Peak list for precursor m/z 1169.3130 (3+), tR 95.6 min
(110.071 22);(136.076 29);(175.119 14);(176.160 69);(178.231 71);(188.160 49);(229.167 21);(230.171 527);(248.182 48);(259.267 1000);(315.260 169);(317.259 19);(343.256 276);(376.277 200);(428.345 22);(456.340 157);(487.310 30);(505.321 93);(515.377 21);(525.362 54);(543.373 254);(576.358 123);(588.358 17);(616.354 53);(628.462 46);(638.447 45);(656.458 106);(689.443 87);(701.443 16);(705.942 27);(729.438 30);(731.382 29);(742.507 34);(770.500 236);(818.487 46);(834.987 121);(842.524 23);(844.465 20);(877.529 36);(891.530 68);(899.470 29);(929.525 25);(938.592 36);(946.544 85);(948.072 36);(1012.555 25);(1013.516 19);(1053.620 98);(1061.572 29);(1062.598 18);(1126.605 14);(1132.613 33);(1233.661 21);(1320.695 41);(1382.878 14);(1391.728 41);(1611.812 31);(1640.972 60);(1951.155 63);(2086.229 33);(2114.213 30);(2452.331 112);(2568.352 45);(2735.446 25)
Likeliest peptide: [TMT6plex]-IISINPAN[Deamidated]K[TMT6plex]EEIIGYASTADQELAEK[TMT6plex] (confidence 99%)
Mods: a TMT 6/10/11-plex tag on the N-terminus, deamidation on N8, a TMT 6/10/11-plex tag on K9 and a TMT 6/10/11-plex tag on K26 | Mass error: -0.0 ppm | Share of listed intensity explained: 65% | Cleavages seen: 22 of 25 | Protein match: 1-pyrroline-5-carboxylate dehydrogenase (rocA, P39634) | Protein positions: 52-77 | Protein's organism: Bacillus subtilis
Annotation:
(110.071 22) [none];(136.076 29) [Y immonium];(175.119 14) [none];(176.160 69) [none];(178.231 71) [none];(188.160 49) [none];(229.167 21) [none];(230.171 527) [tag ion];(248.182 48) [none];(259.267 1000) [none];(315.260 169) [a1];(317.259 19) [none];(343.256 276) [b1];(376.277 200) [y1];(428.345 22) [a2];(456.340 157) [b2];(487.310 30) [y2-H2O];(505.321 93) [y2];(515.377 21) [a3];(525.362 54) [b3-H2O];(543.373 254) [b3];(576.358 123) [y3];(588.358 17) [none];(616.354 53) [int(K[TMT6plex]EE)];(628.462 46) [a4];(638.447 45) [b4-H2O];(656.458 106) [b4];(689.443 87) [y4];(701.443 16) [none];(705.942 27) [b9++];(729.438 30) [int(K[TMT6plex]EEI)];(731.382 29) [int(N[Deamidated]K[TMT6plex]EE)];(742.507 34) [a5];(770.500 236) [b5];(818.487 46) [y5];(834.987 121) [b11++];(842.524 23) [none];(844.465 20) [none];(877.529 36) [none];(891.530 68) [b12++];(899.470 29) [int(PAN[Deamidated]K[TMT6plex]EE)];(929.525 25) [y6-NH3];(938.592 36) [b7];(946.544 85) [y6];(948.072 36) [b13++];(1012.555 25) [none];(1013.516 19) [none];(1053.620 98) [b8];(1061.572 29) [y7];(1062.598 18) [none];(1126.605 14) [none];(1132.613 33) [y8];(1233.661 21) [y9];(1320.695 41) [y10];(1382.878 14) [none];(1391.728 41) [y11];(1611.812 31) [y13];(1640.972 60) [none];(1951.155 63) [none];(2086.229 33) [none];(2114.213 30) [none];(2452.331 112) [none];(2568.352 45) [y19];(2735.446 25) [none]

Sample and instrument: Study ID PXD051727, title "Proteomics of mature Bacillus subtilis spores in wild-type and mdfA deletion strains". Origin (species): Bacillus subtilis PY79. Experimental condition: strain: PY79; material: mature spores; extract: high pH reversed-phase peptide fraction; fraction: 4. Digestion was done with trypsin. These spectra were measured on Orbitrap Fusion.